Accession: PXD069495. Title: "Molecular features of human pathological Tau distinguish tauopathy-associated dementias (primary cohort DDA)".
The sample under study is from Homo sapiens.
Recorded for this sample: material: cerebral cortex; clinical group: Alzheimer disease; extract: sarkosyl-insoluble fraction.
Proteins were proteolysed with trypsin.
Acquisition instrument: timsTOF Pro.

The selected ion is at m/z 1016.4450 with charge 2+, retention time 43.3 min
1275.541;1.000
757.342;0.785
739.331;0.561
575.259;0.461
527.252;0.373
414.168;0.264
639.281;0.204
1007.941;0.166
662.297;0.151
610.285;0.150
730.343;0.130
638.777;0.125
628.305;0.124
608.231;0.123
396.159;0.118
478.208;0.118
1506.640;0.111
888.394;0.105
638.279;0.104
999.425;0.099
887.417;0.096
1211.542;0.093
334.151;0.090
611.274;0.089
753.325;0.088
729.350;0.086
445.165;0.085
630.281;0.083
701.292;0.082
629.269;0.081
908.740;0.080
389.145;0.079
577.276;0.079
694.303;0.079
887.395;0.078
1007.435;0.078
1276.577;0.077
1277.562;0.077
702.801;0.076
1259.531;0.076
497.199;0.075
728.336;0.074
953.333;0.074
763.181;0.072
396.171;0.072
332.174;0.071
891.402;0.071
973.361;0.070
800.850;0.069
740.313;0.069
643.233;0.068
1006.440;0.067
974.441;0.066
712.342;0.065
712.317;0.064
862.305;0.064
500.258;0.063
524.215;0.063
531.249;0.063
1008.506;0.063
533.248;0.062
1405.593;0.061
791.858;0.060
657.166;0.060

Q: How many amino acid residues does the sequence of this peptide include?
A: Peptide length = 17 residues.

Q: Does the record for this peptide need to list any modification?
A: Yep: oxidation on M9 and propionamide on C15.

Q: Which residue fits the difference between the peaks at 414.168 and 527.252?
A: The gap comes to 113.084. The residue that fits is leucine or isoleucine (L/I), residue mass 113.084.

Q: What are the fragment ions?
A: [(478.208, "y3"), (575.259, "y4"), (662.297, "y5"), (887.395, "y7"), (974.441, "y8"), (1275.541, "y11"), (638.279, "y11^2+"), (702.801, "y12^2+"), (753.325, "y13^2+"), (891.402, "y15^2+"), (414.168, "b3"), (527.252, "b4"), (628.305, "b5"), (757.342, "b6"), (629.269, "y11-H2O^2+"), (800.850, "y14-H2O^2+"), (396.159, "b3-H2O"), (610.285, "b5-H2O"), (739.331, "b6-H2O"), (729.350, "a6"), (1007.435, "prec-H2O^2+"), (1007.941, "prec-NH3^2+"), (638.777, "y11^2+ isotope")]

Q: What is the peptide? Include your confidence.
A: YSYLTEPGM(+15.99)SPQSPC(+71.04)ER
Estimated confidence: firm